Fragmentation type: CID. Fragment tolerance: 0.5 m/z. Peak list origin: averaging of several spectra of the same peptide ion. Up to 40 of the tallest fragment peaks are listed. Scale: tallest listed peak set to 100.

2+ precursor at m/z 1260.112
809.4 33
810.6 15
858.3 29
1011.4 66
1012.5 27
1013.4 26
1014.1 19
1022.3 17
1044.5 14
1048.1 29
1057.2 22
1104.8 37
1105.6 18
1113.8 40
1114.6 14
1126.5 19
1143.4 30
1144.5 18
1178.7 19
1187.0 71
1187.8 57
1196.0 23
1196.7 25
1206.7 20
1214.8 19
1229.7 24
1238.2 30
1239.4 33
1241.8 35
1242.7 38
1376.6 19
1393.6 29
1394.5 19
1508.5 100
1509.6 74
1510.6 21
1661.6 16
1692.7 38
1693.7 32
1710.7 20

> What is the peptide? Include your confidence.
WC[Carbamidomethyl]ERPEWVHLDTTPFASLFK
Est. probability: 99%
Alternatives: none

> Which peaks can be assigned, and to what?
1508.5 -> b11, 1509.6 -> b11 13C, 1187.0 -> b19++, 1011.4 -> y9, 1692.7 -> b13-H2O, 1239.4 -> y11, 809.4 -> y7, 1693.7 -> b13-H2O 13C, 1143.4 -> b8, 1393.6 -> b10, 858.3 -> b6, 1012.5 -> y9 13C, 1710.7 -> b13, 1126.5 -> y10, 1394.5 -> b10 13C, 1376.6 -> y12, 1144.5 -> b8 13C, 810.6 -> y7 13C, 1044.5 -> b7